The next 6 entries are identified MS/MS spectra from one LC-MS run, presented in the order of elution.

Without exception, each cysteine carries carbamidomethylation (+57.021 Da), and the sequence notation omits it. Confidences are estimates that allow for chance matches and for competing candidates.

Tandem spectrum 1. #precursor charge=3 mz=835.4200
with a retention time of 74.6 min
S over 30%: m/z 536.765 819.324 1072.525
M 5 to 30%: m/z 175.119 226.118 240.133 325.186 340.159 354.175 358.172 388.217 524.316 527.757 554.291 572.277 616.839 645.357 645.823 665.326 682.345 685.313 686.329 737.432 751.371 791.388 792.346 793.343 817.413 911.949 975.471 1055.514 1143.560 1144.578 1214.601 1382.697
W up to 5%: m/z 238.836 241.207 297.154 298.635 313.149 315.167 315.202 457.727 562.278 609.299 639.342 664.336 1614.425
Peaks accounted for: 226.118: internal QP, 240.133: internal PAA, 297.154: internal AAPG, 313.149: internal QSP, 325.186: internal PVQ, 340.159: b3-H2O, 354.175: internal QPQ, 358.172: b3, 388.217: y4, 527.757: y11-H2O^2, 536.765: y11^2, 554.291: b5, 572.277: y12^2, 609.299: internal PQQSPA, 645.357: y6, 645.823: b12^2, 664.336: b6-H2O, 665.326: b6-NH3, 682.345: b6, 911.949: y19^2, 975.471: y10, 1072.525: y11, 1143.560: y12, 1214.601: y13, 1382.697: y15
ID: (+43.01)-DKAPVQPQQSPAAAPGGTDEKPSGK, probability 0.90
Error: +3.1 ppm
From protein: 26S proteasome non-ATPase regulatory subunit 2 (PSMD2, Q13200)
Order taken from the database: D1-A3, P4-V5, P7-S10, P11-A12, G16-D19, E20-K21, P22-K25

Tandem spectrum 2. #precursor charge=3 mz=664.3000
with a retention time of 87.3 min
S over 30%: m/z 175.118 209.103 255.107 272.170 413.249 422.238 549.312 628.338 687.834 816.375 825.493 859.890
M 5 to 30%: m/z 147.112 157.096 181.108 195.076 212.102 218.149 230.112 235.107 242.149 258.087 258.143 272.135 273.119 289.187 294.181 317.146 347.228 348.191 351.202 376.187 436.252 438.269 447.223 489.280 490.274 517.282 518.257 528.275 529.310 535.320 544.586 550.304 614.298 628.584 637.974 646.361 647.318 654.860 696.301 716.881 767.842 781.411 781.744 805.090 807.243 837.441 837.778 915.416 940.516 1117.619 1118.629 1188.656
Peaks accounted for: 175.118: y1, 255.107: b2-H2O, 272.170: y2, 273.119: b2, 413.249: y7^2, 528.275: y9^2, 529.310: y4, 544.586: y14^3, 614.298: y11^2, 687.834: y12^2, 767.842: y13^2, 816.375: y14^2, 825.493: y7, 859.890: y15^2, 940.516: y8
ID: (+43.01)-TQSPCFGDDDPAKKEPR, probability 0.99
Error: -3.5 ppm
From protein: Secernin-1 (SCRN1, Q12765)
Order taken from the database: T1-Q2, G7-D8, P11-K13, K14-E15

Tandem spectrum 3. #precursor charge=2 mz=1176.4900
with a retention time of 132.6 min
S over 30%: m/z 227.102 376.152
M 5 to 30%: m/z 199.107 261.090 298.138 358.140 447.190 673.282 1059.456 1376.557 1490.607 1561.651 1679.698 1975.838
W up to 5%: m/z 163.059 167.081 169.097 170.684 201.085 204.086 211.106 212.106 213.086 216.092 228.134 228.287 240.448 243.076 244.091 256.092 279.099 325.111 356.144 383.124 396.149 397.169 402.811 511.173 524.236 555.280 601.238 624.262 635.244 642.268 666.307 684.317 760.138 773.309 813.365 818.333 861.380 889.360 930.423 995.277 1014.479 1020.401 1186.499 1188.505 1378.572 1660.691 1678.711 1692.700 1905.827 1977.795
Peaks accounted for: 169.097: internal AP, 199.107: internal EP-CO, 201.085: internal EA, 211.106: b2-NH3, 227.102: internal EP, 228.134: b2, 244.091: internal NE, 261.090: y2-H2O, 279.099: y2, 298.138: internal PEA, 356.144: internal EPE, 358.140: y3-H2O, 376.152: y3, 397.169: b4-NH3, 447.190: y4, 524.236: internal PEAPE, 642.268: b7-NH3, 673.282: y6, 773.309: b8-NH3, 861.380: b9, 930.423: y8, 1059.456: y9, 1188.505: y10, 1376.557: y12, 1490.607: y13, 1561.651: y14, 1660.691: b16-H2O, 1678.711: b16, 1692.700: y15, 1975.838: b19, 1977.795: y19-NH3
ID: LNEGSSAMANGMEEKEPEAPEM at M+1, probability 0.90
From protein: Septin-9 (SEPTIN9, Q9UHD8)
Order taken from the database: L1-N2, E3-A7, G11-M12, K15-E16, P17-E18, E21-M22

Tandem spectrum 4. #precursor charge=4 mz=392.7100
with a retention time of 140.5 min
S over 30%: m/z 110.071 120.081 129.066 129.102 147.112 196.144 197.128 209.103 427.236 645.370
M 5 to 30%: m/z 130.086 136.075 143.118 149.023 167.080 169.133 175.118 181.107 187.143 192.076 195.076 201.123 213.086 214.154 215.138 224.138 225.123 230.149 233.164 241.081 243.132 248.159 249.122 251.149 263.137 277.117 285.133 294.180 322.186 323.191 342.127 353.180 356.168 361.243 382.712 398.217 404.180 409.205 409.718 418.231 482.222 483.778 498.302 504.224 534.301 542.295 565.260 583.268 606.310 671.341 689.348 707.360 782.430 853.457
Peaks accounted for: 110.071: immonium H, 120.081: immonium F, 129.102: y1-H2O, 130.086: y1-NH3, 147.112: y1, 181.107: internal AH-CO, 187.143: internal TL-CO, 197.128: internal TL-H2O, 209.103: internal AH, 214.154: a2, 215.138: internal TL, 224.138: b2-H2O, 225.123: b2-NH3, 230.149: y2-H2O, 243.132: internal IE, 248.159: y2, 251.149: internal HL, 285.133: internal HF, 322.186: internal LAH, 323.191: y5^2, 353.180: b3-H2O, 356.168: internal AHF, 361.243: y3, 382.712: y6-H2O^2, 398.217: internal FHL, 418.231: y7-H2O^2, 427.236: y7^2, 482.222: b4-H2O, 483.778: y8^2, 498.302: y4, 534.301: y9^2, 583.268: b5-H2O, 645.370: y5, 782.430: y6, 853.457: y7
ID: QIEETLAHFHLTK at M+1, probability 0.90
From protein: Hexokinase-1 (HK1, P19367)
Order taken from the database: Q1-E4

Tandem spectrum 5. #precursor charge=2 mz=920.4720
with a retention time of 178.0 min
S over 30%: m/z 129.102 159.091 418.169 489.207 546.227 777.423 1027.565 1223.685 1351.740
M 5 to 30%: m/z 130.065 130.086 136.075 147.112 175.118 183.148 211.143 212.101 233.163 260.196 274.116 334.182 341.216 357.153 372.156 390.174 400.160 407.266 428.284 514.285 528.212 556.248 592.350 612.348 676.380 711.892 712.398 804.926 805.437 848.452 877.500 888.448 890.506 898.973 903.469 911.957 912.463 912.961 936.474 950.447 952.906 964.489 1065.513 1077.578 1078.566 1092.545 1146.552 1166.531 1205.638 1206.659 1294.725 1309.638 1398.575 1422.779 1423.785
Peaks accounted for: 129.102: y1-H2O, 130.086: y1-NH3, 147.112: y1, 159.091: immonium W, 260.196: y2, 274.116: internal SW, 390.174: a3, 400.160: b3-H2O, 407.266: y3, 418.169: b3, 489.207: b4, 514.285: y9^2, 528.212: b5-H2O, 546.227: b5, 592.350: y5, 612.348: y11^2, 676.380: y13^2, 711.892: y14^2, 712.398: y14^2+i, 777.423: y7, 804.926: y15^2, 848.452: y16^2, 890.506: y8, 911.957: precursor-NH3^2, 912.463: precursor-NH3^2+i, 912.961: precursor-NH3^2+2i, 950.447: b9, 1027.565: y9, 1206.659: y11-NH3, 1223.685: y11, 1294.725: y12, 1351.740: y13, 1422.779: y14, 1423.785: y14+i
ID: (+43.01)-TSWAGAPVHLGQGQFLK, probability 0.99
Error: -7.2 ppm
From protein: Nestin (NES, P48681)
Order taken from the database: P7-V8, G11-Q12, G13-Q14

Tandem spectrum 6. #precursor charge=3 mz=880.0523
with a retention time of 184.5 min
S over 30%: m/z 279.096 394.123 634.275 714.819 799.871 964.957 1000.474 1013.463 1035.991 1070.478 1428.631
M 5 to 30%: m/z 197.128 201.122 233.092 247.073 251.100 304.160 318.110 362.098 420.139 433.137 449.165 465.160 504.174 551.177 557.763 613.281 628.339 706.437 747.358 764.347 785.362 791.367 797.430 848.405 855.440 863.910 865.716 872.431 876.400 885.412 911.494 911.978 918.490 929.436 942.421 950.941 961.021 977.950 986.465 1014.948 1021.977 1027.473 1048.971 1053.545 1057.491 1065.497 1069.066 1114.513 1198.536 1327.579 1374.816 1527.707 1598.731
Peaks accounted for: 201.122: internal VT, 247.073: internal DM, 304.160: y2, 318.110: internal DMA, 362.098: internal DDM, 433.137: internal DDMA, 634.275: y5, 714.819: y12^2, 747.358: y6, 764.347: y13^2, 799.871: y14^2, 863.910: y15^2, 876.400: y7, 929.436: y16^2, 964.957: y17^2, 1000.474: y18^2, 1013.463: y8, 1027.473: y19-NH3^2, 1035.991: y19^2, 1070.478: y9, 1198.536: y10, 1327.579: y11, 1428.631: y12, 1527.707: y13, 1598.731: y14
ID: (+43.01)-YDDMAAAMKAVTEQGHELSNEER, probability 0.90 or YDDMAAAMK(+43.01)AVTEQGHELSNEER, probability 0.10
The peaks do not settle the modification site.
Error: -3.2 ppm
From protein: 14-3-3 protein beta/alpha (YWHAB, P31946)
Order taken from the database: Y1-M4, S19-E21, E22-R23

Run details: The sample originates from Homo sapiens. Sample conditions: material: glioblastoma cell line cells. Method used for fragmentation: HCD.